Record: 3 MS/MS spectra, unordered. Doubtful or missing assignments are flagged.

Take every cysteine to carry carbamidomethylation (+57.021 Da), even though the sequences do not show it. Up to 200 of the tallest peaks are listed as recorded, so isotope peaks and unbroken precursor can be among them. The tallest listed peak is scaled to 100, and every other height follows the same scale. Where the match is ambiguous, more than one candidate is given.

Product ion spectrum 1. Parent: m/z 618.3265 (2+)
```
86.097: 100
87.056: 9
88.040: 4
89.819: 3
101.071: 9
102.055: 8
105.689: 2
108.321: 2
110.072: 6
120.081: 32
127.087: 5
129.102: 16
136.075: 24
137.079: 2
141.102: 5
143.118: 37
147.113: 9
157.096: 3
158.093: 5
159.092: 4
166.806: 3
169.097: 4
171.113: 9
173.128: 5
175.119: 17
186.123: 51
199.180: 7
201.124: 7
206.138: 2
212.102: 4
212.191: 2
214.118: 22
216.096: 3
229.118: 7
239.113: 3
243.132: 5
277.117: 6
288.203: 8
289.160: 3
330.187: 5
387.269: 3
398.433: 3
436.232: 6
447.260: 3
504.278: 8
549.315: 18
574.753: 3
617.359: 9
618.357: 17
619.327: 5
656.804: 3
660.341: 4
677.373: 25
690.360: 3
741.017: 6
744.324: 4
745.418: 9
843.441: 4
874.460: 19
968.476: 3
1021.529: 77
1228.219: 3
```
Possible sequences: no confident match

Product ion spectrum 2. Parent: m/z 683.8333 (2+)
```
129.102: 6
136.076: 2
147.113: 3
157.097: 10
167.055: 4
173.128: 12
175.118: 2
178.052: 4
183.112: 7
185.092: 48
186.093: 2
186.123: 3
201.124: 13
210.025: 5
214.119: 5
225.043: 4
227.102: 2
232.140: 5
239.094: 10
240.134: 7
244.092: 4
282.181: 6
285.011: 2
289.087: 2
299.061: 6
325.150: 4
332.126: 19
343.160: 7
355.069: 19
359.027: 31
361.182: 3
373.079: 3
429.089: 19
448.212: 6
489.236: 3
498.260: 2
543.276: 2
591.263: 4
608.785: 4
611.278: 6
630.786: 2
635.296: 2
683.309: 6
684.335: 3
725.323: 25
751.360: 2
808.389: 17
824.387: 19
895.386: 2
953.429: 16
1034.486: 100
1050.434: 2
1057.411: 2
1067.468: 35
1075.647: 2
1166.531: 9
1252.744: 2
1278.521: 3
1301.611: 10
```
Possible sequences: not identified

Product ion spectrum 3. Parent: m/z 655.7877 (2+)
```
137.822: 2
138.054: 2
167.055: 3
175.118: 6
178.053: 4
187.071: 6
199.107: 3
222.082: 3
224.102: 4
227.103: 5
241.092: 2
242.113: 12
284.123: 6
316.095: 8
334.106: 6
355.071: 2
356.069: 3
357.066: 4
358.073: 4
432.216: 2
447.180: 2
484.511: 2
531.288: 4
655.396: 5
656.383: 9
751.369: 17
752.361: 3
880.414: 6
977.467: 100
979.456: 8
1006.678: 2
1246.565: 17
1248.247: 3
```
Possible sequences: none found

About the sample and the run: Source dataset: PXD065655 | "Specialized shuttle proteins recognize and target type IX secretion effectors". Sample origin: Flavobacterium johnsoniae. The proteins underwent trypsin digestion. Acquisition was done on Q Exactive Plus. The software merged each recognised isotope cluster into one peak at charge 1.